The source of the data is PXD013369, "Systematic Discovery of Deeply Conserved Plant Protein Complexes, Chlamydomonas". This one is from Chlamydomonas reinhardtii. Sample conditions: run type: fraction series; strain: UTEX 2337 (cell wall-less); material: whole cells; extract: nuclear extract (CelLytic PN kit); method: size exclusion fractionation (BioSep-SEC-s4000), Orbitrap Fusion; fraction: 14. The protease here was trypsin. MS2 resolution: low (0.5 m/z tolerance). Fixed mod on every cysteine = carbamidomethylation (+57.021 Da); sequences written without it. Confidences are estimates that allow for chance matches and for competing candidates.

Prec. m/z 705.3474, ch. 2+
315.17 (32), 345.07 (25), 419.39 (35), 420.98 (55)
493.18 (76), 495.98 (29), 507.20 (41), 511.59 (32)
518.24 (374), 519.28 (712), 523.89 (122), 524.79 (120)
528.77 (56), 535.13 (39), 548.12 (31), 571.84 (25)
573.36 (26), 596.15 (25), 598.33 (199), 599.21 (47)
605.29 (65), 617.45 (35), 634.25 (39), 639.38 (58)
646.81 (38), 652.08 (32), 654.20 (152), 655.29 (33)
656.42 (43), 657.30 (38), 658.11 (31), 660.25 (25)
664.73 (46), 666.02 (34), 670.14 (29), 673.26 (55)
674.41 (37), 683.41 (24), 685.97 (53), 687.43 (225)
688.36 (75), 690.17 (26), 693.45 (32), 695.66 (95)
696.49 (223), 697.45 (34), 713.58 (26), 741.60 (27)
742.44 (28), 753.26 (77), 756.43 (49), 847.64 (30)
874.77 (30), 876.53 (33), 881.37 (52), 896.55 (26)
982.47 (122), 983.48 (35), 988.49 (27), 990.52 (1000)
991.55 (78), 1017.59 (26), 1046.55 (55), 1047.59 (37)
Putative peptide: VTNLTQVM[+15.9949]NAM[+15.9949]R - very likely, 90%
Modified residues: oxidation on M8 and oxidation on M11 | Matched intensity: 17% | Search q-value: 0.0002
Interpreted peaks:
m/z 696.49: parent-H2O++
m/z 654.20: y5+
m/z 982.47: y8+
m/z 753.26: y6+
m/z 639.38: b6-H2O+
m/z 881.37: y7+
m/z 756.43: b7+
m/z 507.20: y4+
m/z 983.48: y8+ isotope
m/z 655.29: y5+ isotope
m/z 315.17: b3+
m/z 1017.59: b9+